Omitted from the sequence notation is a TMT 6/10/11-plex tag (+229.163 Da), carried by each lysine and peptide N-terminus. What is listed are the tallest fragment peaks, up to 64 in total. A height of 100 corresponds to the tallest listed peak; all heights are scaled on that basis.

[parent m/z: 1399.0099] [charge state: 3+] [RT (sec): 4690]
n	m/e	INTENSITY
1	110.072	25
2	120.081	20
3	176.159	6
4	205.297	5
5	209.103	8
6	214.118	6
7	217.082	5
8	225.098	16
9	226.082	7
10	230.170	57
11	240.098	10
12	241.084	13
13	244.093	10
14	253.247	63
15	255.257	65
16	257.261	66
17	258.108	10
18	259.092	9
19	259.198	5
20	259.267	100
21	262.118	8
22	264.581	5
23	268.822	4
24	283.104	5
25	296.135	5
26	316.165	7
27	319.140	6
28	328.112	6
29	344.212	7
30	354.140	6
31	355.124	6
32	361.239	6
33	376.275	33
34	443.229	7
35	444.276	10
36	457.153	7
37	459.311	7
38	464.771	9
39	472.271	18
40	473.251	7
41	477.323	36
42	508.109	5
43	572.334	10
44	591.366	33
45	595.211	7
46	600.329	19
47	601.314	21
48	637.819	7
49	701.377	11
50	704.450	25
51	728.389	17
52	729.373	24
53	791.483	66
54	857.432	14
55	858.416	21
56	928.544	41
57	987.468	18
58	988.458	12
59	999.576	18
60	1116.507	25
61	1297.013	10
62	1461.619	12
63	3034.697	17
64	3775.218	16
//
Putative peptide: GGQQQ[Deamidated]EEESEEQNEGNSVLSGFNVEFLAHSLNTK
Probability: 40%
Other contenders: GGQQ[Deamidated]QEEESEEQNEGNSVLSGFNVEFLAHSLNTK 40%; GGQ[Deamidated]QQEEESEEQNEGNSVLSGFNVEFLAHSLNTK 5%
Precursor neutral mass: 4194.008 Da
Identified fragments (top candidate): 791.483 (y5); 230.170 (intact tag); 928.544 (y6); 477.323 (y2); 376.275 (y1); 591.366 (y3); 110.072 (imm H); 704.450 (y4); 1116.507 (b8); 729.373 (b5); 858.416 (b6); 120.081 (imm F); 600.329 (b4); 472.271 (b3); 999.576 (y7); 225.098 (int. HS); 1461.619 (b11); 701.377 (a5); 444.276 (a3); 244.093 (int. NE); 258.108 (int. QQ[Deamidated]); 572.334 (a4); 259.092 (int. Q[Deamidated]E); 464.771 (y6(2+)); 209.103 (int. AH); 262.118 (int. FN); 226.082 (int. NE-H2O); 459.311 (y2-H2O); 344.212 (b2); 214.118 (int. NV); 319.140 (int. GFN); 259.198 (a1); 296.135 (int. AHS); 217.082 (int. ES)

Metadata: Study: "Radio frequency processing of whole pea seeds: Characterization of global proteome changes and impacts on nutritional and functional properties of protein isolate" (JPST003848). Derived from Lathyrus oleraceus subsp. oleraceus. The proteins had been digested by trypsin. Spectra were acquired on Q Exactive.